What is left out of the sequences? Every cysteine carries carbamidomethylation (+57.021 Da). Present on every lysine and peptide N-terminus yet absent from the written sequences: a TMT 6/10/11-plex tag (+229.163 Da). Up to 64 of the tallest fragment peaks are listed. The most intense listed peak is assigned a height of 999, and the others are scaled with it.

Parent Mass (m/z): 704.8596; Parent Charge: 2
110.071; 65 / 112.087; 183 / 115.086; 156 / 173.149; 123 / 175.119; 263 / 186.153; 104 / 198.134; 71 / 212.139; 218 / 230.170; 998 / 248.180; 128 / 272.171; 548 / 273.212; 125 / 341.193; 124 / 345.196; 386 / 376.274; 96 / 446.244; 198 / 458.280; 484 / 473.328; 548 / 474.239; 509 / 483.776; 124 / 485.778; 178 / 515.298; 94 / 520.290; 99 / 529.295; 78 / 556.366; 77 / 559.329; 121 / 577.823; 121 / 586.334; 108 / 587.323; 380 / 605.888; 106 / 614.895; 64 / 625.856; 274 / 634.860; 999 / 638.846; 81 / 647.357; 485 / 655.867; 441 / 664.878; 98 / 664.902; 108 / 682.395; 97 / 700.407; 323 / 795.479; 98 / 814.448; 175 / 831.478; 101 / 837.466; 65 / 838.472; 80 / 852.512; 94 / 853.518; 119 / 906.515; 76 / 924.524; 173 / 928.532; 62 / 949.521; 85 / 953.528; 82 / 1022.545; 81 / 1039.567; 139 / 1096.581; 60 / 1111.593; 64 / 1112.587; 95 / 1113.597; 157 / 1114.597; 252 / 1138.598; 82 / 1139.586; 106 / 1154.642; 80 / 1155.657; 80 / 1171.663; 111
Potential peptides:
  DEILNRS[+79.9663]PR (99%)
Modifications: phosphorylation on S7
Formula: C53[13C]4H99N17[15N]O21P
Backbone bonds with an ion: 8 of 8
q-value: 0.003
Taxon: Homo sapiens
Termini: one end was not made by the enzyme
Order taken from the database: none
Matched peaks: 230.170 intact tag, 272.171 y2, 474.239 b2, 655.867 precursor-H3PO4²⁺, 345.196 b1, 587.323 b3, 700.407 b4, 175.119 y1, 446.244 a2, 112.087 imm. R-NH3, 485.778 b6²⁺, 814.448 b5, 1039.567 b7-H3PO4, 483.776 y8-H3PO4²⁺, 341.193 y3-H3PO4, 559.329 a3, 520.290 b7-H3PO4²⁺, 682.395 b4-H2O, 953.528 b6-NH3

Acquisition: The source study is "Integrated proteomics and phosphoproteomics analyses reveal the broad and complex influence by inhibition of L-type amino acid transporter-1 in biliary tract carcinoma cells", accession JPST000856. Sample from Homo sapiens. Sample details: strain: HuCCT1; material: biliary tract cancer cells; extract: IMAC phosphopeptide enrichment. Proteins were cut into peptides with trypsin. Measurements were performed with Q Exactive as the instrument.